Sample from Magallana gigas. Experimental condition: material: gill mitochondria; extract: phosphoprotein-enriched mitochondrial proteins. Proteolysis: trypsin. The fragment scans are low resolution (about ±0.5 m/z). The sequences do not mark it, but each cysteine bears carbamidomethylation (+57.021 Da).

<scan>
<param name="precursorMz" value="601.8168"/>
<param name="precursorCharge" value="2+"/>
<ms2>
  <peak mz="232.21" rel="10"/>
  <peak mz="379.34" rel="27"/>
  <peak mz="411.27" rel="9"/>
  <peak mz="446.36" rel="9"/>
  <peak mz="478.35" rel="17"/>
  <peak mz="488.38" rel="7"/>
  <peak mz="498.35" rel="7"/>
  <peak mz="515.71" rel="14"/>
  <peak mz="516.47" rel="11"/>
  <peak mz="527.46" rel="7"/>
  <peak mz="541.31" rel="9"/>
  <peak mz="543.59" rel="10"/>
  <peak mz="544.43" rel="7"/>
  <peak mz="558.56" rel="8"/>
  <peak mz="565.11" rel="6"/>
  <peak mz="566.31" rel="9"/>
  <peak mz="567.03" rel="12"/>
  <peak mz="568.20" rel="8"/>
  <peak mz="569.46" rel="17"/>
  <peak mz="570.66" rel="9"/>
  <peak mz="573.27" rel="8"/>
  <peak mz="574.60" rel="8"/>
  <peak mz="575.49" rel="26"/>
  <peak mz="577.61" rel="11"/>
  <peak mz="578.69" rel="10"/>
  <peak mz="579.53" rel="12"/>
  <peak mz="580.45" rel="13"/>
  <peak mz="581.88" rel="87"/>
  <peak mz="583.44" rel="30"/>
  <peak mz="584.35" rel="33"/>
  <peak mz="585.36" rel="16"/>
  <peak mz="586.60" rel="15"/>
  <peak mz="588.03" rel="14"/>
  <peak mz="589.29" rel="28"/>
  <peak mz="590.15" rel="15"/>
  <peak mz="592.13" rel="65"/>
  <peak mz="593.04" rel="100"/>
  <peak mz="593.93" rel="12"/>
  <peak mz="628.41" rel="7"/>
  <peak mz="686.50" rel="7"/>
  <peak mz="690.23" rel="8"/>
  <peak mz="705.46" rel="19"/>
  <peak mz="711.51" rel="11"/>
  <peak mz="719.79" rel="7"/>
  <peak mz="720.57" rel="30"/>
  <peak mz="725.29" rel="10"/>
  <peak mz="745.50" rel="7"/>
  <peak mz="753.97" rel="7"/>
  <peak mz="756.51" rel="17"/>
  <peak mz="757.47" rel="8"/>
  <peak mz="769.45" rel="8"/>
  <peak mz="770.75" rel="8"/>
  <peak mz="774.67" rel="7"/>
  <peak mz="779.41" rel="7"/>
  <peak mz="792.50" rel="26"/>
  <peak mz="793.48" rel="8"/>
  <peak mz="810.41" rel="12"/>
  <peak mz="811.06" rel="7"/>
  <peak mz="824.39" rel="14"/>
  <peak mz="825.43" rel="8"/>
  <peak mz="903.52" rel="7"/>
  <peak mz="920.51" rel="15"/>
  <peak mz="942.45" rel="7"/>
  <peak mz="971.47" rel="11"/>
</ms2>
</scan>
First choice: GPQQSVQVFGR
Confidence in the match: confident, 99%
Formula: C52H83N17O16
Explained intensity: 30%
Bonds covered: 7 of 10
Residues the ladder does not order: P2-Q3, V6-Q7, G10-R11
Ion assignments: 593.04 = parent-H2O++; 379.34 = y3; 792.50 = y7; 705.46 = y6; 478.35 = y4; 920.51 = y8; 824.39 = b8; 971.47 = b9; 232.21 = y2; 725.29 = b7; 411.27 = b4; 825.43 = b8 M+1; 793.48 = y7 M+1; 573.27 = y10++; 498.35 = b5; 903.52 = y8-NH3